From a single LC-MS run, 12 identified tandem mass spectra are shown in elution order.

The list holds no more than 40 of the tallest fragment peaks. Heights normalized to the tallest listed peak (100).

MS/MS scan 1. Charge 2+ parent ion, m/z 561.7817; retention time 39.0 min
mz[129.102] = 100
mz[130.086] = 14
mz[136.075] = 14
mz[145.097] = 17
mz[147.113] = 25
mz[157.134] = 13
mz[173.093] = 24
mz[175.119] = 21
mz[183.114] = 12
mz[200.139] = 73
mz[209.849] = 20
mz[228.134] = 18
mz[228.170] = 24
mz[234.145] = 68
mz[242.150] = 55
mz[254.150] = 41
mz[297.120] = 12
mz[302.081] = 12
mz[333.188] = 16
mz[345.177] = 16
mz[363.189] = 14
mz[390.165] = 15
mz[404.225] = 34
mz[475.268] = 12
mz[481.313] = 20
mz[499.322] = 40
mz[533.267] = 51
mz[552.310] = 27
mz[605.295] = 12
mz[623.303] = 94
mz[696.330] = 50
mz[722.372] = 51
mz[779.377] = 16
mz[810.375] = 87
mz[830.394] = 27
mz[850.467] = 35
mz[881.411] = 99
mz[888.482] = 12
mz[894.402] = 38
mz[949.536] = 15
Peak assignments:
- 175.12: y1
- 333.19: y3
- 404.23: y4
- 533.27: y5
- 696.33: y6
- 810.38: y7
- 881.41: y8
- 242.15: b3
- 136.08: immonium Y
Suggested sequence: GAIANYEAGTR (confident, 99%)
Explained intensity: 32%
Bonds covered: 7 of 10
From protein: XRE family transcriptional regulator (BSQ49_04910, A0A3Q8CXE8)
Protein positions: 34-44
Stretches of unproven order: G1-I3, G9-T10

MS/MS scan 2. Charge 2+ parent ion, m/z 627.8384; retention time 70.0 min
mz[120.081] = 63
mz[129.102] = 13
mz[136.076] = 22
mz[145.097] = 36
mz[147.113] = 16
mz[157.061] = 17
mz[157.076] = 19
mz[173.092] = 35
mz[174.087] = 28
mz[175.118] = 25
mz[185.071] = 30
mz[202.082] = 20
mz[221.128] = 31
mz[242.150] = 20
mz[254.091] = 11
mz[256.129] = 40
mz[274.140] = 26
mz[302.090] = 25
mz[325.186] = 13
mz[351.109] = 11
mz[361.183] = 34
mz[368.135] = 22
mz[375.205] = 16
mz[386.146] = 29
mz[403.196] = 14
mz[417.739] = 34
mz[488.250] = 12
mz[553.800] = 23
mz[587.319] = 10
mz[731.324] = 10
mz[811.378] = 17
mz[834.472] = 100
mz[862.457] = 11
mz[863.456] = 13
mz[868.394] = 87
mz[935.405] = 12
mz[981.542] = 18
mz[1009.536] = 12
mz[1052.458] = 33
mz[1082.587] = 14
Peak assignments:
- 147.11: y1
- 834.47: y7
- 417.74: y7(2+)
- 981.54: y8
- 1082.59: y9
- 173.09: b2
- 274.14: b3
- 129.10: y1-H2O
- 256.13: b3-H2O
- 403.20: b4-H2O
- 145.10: a2
- 325.19: internal-PVQ
- 488.25: internal-PVQY
- 587.32: internal-PVQYV
- 120.08: immonium F
- 136.08: immonium Y
Suggested sequence: TATFPVQYVTK (probable, 90%)
Explained intensity: 46%
Bonds covered: 4 of 10
From protein: Peptide ABC transporter substrate-binding protein (BSQ49_00740, A0A3S6QRY7)
Protein positions: 291-301
Stretches of unproven order: T1-A2, P5-T10

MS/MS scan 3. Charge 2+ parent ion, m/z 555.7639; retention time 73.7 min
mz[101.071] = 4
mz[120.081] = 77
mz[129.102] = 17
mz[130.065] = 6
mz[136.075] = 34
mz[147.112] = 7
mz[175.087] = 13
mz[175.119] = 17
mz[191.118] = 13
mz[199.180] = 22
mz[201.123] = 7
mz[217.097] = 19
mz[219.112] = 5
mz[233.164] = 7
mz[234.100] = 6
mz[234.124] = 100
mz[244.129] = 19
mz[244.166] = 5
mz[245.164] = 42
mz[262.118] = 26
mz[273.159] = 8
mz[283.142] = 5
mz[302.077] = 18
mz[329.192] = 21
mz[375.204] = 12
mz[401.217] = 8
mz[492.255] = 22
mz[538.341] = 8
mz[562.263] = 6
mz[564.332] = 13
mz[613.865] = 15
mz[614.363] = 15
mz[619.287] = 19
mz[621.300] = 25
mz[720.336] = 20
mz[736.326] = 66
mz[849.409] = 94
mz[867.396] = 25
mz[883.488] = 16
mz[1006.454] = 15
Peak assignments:
- 175.12: y1
- 329.19: y3
- 492.26: y4
- 621.30: y5
- 736.33: y6
- 849.41: y7
- 262.12: b2
- 375.20: b3
- 234.12: a2
- 120.08: immonium F
- 136.08: immonium Y
Suggested sequence: NFLDEYGPR (confident, 99%)
Explained intensity: 56%
Bonds covered: 6 of 8
From protein: Histidinol-phosphatase (BSQ49_08455, A0A3Q8CXW4)
Protein positions: 106-114
Stretches of unproven order: N1-F2, G7-P8

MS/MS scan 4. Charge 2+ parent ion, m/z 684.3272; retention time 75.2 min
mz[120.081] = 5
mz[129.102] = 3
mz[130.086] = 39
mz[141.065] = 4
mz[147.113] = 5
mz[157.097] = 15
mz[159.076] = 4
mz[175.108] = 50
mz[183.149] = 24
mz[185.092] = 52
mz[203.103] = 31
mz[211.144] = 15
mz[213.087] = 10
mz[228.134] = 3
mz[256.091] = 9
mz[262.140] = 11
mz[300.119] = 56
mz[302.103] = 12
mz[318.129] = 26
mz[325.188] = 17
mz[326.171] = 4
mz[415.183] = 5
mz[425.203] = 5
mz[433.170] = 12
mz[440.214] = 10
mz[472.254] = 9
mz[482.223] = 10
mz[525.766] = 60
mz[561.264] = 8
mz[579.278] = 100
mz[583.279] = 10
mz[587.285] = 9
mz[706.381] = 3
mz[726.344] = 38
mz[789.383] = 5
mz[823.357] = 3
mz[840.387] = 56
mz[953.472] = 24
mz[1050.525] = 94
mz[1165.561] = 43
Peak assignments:
- 147.11: y1
- 262.14: y2
- 425.20: y3
- 482.22: y4
- 579.28: y5
- 726.34: y6
- 840.39: y7
- 953.47: y8
- 1050.53: y9
- 525.77: y9(2+)
- 1165.56: y10
- 583.28: y10(2+)
- 203.10: b2
- 318.13: b3
- 415.18: b4
- 789.38: b7
- 129.10: y1-H2O
- 130.09: y1-NH3
- 561.26: y5-H2O
- 823.36: y7-NH3
- 185.09: b2-H2O
- 300.12: b3-H2O
- 175.11: a2
- 183.15: internal-PL-CO
- 211.14: internal-PL
- 213.09: internal-DP
- 228.13: internal-LN
- 325.19: internal-PLN
- 326.17: internal-DPL
- 433.17: internal-PGYD
- 440.21: internal-DPLN
- 472.25: internal-PLNF
- 120.08: immonium F
Suggested sequence: TTDPLNFPGYDK (confident, 99%)
Explained intensity: 94%
Bonds covered: 10 of 11
From protein: Acetyl-coenzyme A carboxylase carboxyl transferase subunit beta (accD, A0A3Q8CSJ2)
Protein positions: 82-93
Stretches of unproven order: none

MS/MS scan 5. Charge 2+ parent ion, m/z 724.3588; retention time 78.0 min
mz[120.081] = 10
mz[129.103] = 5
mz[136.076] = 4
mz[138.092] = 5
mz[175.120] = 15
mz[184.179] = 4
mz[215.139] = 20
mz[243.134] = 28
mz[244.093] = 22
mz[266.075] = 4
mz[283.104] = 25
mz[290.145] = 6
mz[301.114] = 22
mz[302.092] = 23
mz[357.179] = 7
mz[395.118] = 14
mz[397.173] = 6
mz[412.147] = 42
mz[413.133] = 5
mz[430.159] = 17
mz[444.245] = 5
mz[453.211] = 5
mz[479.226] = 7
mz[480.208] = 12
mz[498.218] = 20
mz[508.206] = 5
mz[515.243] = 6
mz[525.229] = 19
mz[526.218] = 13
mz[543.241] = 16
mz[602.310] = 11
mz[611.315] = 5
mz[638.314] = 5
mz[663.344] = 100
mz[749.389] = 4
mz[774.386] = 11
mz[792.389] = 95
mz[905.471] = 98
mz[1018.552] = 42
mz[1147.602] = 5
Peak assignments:
- 175.12: y1
- 290.15: y2
- 453.21: y3
- 663.34: y5
- 792.39: y6
- 905.47: y7
- 1018.55: y8
- 1147.60: y9
- 301.11: b3
- 430.16: b4
- 543.24: b5
- 774.39: y6-H2O
- 283.10: b3-H2O
- 412.15: b4-H2O
- 413.13: b4-NH3
- 525.23: b5-H2O
- 526.22: b5-NH3
- 638.31: b6-H2O
- 515.24: a5
- 215.14: internal-EL-CO
- 243.13: internal-EL
- 244.09: internal-NE
- 357.18: internal-NEL
- 136.08: immonium Y
Suggested sequence: EGNELIEPLYDR (confident, 99%)
Explained intensity: 82%
Bonds covered: 8 of 11
From protein: DNA-directed RNA polymerase subunit beta' (rpoC, A0A3Q8CS41)
Protein positions: 833-844
Stretches of unproven order: E1-N3, P8-L9

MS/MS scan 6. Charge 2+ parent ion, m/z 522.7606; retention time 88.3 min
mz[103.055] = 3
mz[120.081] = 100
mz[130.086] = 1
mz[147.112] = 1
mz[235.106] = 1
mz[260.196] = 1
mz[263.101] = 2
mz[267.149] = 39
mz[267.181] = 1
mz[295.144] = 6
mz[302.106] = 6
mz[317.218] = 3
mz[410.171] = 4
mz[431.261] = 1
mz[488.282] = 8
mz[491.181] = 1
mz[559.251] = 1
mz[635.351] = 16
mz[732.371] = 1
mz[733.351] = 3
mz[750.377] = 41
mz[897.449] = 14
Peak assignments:
- 147.11: y1
- 260.20: y2
- 317.22: y3
- 431.26: y4
- 488.28: y5
- 635.35: y6
- 750.38: y7
- 897.45: y8
- 295.14: b2
- 410.17: b3
- 130.09: y1-NH3
- 732.37: y7-H2O
- 733.35: y7-NH3
- 267.15: a2
- 235.11: internal-FD-CO
- 263.10: internal-FD
- 120.08: immonium F
Suggested sequence: FFDFGNGLK (confident, 99%)
Explained intensity: 95%
Bonds covered: 8 of 8
From protein: Aldo/keto reductase (BSQ49_00595, A0A3Q8C8E5)
Protein positions: 4-12
Stretches of unproven order: none

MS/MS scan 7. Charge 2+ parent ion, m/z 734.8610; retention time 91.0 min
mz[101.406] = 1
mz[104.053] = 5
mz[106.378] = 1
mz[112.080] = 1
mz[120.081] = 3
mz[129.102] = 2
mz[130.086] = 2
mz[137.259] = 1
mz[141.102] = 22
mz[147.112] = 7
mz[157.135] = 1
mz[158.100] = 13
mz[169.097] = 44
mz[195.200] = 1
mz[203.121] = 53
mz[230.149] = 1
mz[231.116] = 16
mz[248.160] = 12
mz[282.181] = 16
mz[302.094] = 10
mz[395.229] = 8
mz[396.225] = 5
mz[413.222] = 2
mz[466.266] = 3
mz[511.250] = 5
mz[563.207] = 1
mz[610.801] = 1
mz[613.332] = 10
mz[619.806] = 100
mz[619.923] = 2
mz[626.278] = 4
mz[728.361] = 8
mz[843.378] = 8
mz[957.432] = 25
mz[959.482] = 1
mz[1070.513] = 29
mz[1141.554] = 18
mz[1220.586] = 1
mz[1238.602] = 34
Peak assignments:
- 147.11: y1
- 248.16: y2
- 395.23: y3
- 466.27: y4
- 613.33: y5
- 728.36: y6
- 957.43: y8
- 1070.51: y9
- 1141.55: y10
- 1238.60: y11
- 619.81: y11(2+)
- 231.12: b2
- 129.10: y1-H2O
- 130.09: y1-NH3
- 230.15: y2-H2O
- 1220.59: y11-H2O
- 610.80: y11-H2O(2+)
- 203.12: a2
- 141.10: internal-PA-CO
- 169.10: internal-PA
- 282.18: internal-PAL
- 396.23: internal-PALN
- 511.25: internal-PALND
- 626.28: internal-PALNDD
- 104.05: immonium M
- 120.08: immonium F
Suggested sequence: MVPALNDDFAFTK (confident, 99%)
Explained intensity: 91%
Bonds covered: 10 of 12
From protein: Coproporphyrin III ferrochelatase (cpfC, A0A3Q8CEC4)
Protein positions: 293-305
Stretches of unproven order: M1-V2, N6-D7

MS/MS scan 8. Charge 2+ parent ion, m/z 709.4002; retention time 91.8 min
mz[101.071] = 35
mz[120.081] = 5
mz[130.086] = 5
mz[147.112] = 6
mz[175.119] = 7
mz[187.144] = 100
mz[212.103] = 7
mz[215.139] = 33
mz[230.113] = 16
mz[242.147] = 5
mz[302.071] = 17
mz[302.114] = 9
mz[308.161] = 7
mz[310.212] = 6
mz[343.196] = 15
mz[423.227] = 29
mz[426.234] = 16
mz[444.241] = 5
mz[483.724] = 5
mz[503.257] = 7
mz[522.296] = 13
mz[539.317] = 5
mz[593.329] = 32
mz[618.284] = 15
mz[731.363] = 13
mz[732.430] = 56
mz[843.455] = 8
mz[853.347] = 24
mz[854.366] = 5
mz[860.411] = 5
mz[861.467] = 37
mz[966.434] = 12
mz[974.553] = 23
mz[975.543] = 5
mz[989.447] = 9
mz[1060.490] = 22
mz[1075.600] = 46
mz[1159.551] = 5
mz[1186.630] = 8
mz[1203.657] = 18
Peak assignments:
- 147.11: y1
- 423.23: y3
- 522.30: y4
- 732.43: y6
- 861.47: y7
- 974.55: y8
- 1075.60: y9
- 1203.66: y10
- 215.14: b2
- 343.20: b3
- 444.24: b4
- 130.09: y1-NH3
- 843.46: y7-H2O
- 1186.63: y10-NH3
- 593.33: y10-H2O(2+)
- 426.23: b4-H2O
- 539.32: b5-H2O
- 187.14: a2
- 212.10: internal-QT-H2O
- 230.11: internal-QT
- 242.15: internal-LQ
- 310.21: internal-PLV
- 101.07: immonium Q
- 120.08: immonium F
Suggested sequence: TLQTIEPLVFEK (confident, 99%)
Explained intensity: 76%
Bonds covered: 8 of 11
From protein: Histidine phosphatase (BSQ49_10835, A0A3S6QRA2)
Protein positions: 59-70
Stretches of unproven order: T1-L2, P7-L8, F10-E11
Another precursor seems to contribute: HLPEDM[Oxidation]NLVAEEIDEQAR, 3+, precursor 709.00. Ions: y1 175.12, y4 503.26, y5 618.28, y6 731.36, b7 853.35, y7 860.41, b8 966.43, y8 989.45, y9 1060.49, y10 1159.55

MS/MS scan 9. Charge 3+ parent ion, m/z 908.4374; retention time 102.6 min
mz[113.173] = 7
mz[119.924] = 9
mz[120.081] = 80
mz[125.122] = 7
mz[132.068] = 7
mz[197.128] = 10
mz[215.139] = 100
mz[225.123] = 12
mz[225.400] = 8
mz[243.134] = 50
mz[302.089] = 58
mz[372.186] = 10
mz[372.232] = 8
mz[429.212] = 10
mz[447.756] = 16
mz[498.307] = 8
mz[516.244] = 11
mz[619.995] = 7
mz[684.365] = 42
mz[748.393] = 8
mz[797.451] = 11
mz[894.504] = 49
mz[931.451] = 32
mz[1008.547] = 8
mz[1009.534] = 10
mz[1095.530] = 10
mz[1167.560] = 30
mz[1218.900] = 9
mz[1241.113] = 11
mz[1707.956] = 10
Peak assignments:
- 498.31: y4
- 684.37: y6
- 797.45: y7
- 894.50: y8
- 447.76: y8(2+)
- 1008.55: y9
- 931.45: y16(2+)
- 1095.53: y19(2+)
- 1167.56: y21(2+)
- 243.13: b2
- 225.12: b2-H2O
- 372.19: b3-H2O
- 429.21: b4-H2O
- 516.24: b5-H2O
- 215.14: a2
- 120.08: immonium F
Suggested sequence: ELFGSSQLSQFM[Oxidation]DQTNPLGELTHK (probable, 90%)
Explained intensity: 74%
Bonds covered: 9 of 23
From protein: DNA-directed RNA polymerase subunit beta (rpoB, A0A3Q8CXX9)
Protein positions: 465-488
Stretches of unproven order: E1-L2, G4-S5, S6-L8, S9-T15, G19-E20, L21-K24

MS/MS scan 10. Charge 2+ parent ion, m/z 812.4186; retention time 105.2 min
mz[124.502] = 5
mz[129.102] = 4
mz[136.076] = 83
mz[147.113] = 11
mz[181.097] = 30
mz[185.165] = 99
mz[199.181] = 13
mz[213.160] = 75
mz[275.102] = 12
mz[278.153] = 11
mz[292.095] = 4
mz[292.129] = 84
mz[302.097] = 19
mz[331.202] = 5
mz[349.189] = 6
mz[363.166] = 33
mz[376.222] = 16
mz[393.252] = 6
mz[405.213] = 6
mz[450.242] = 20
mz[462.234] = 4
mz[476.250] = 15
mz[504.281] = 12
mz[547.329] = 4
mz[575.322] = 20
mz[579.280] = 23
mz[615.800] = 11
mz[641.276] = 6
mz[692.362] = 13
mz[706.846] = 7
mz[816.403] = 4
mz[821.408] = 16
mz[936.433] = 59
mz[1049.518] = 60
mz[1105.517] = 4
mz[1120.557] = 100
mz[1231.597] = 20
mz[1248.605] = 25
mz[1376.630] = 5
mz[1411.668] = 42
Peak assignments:
- 147.11: y1
- 278.15: y2
- 349.19: y3
- 450.24: y4
- 579.28: y5
- 692.36: y6
- 821.41: y7
- 936.43: y8
- 1049.52: y9
- 1120.56: y10
- 1248.61: y11
- 1411.67: y12
- 213.16: b2
- 376.22: b3
- 504.28: b4
- 575.32: b5
- 129.10: y1-H2O
- 1231.60: y11-NH3
- 615.80: y11-H2O(2+)
- 185.17: a2
- 292.13: internal-YQ
- 363.17: internal-YQA
- 405.21: internal-IYQ
- 476.25: internal-IYQA
- 136.08: immonium Y
Suggested sequence: VIYQAIDEIETAMK (confident, 99%)
Explained intensity: 87%
Bonds covered: 12 of 13
From protein: Translation initiation factor IF-2 (infB, A0A3S6QUA8)
Protein positions: 673-686
Stretches of unproven order: V1-I2

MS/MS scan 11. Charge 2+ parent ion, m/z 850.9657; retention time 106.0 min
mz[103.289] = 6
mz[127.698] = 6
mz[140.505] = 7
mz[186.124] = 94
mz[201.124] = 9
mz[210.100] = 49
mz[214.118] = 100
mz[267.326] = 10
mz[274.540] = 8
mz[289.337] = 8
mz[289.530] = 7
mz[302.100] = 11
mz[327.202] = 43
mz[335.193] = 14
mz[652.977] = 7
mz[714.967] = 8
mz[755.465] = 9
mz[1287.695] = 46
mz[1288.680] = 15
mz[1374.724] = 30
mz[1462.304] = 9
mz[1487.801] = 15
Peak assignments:
- 335.19: y3
- 1287.70: y11
- 1374.72: y12
- 1487.80: y13
- 214.12: b2
- 327.20: b3
- 186.12: a2
- 201.12: internal-IS
Suggested sequence: NVISPTIDNWLLSTK (probable, 90%)
Explained intensity: 68%
Bonds covered: 4 of 14
From protein: DEAD-box ATP-dependent RNA helicase CshB (cshB, A0A3S6QNE5)
Protein positions: 214-228
Stretches of unproven order: N1-V2, P5-L12, S13-K15

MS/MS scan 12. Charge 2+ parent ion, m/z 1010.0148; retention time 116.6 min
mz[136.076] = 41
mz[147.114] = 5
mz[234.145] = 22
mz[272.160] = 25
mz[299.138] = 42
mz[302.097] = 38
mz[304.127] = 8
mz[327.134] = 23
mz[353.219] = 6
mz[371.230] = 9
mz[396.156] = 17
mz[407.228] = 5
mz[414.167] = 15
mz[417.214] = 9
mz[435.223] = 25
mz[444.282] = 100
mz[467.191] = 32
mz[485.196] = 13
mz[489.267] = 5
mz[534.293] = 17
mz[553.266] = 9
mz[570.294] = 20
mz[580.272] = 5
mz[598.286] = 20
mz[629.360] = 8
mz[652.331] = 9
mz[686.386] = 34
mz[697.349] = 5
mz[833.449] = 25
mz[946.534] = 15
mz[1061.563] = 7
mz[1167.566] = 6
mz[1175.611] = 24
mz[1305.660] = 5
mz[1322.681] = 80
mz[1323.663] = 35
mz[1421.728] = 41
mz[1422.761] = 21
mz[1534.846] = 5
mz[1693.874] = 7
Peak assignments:
- 147.11: y1
- 234.15: y2
- 444.28: y4
- 629.36: y6
- 686.39: y7
- 833.45: y8
- 946.53: y9
- 1061.56: y10
- 1175.61: y11
- 1322.68: y12
- 1421.73: y13
- 1534.85: y14
- 327.13: b2
- 414.17: b3
- 485.20: b4
- 598.29: b5
- 697.35: b6
- 1305.66: y12-NH3
- 396.16: b3-H2O
- 467.19: b4-H2O
- 580.27: b5-H2O
- 299.14: a2
- 570.29: a5
- 272.16: internal-SAL
- 371.23: internal-SALV
- 435.22: internal-YSAL
- 136.08: immonium Y
Suggested sequence: YYSALVFNDLFGGQPLSK (confident, 99%)
Explained intensity: 79%
Bonds covered: 14 of 17
From protein: Peptidase M16 (BSQ49_03340, A0A3Q8CSI1)
Protein positions: 270-287
Stretches of unproven order: G13-Q14, P15-L16

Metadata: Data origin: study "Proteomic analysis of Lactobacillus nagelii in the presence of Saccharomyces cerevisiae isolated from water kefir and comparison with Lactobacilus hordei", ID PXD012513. Cultures TCA-precipitated, acetone washed, urea lysis with glass-bead disruption, DTT reduction, chloroacetamide alkylation, trypsin digestion, C18 desalting; nanoLC C18 120 min gradient on Q Exactive HF, data-dependent HCD, label-free. Experimental condition: organism: Liquorilactobacillus hordei; strain: TMW 1.1822; material: whole culture cells; treatment: none (single culture); time: 10 hour; medium: water kefir medium. Enzyme used for proteolysis: trypsin. Acquisition: HCD on Q Exactive HF.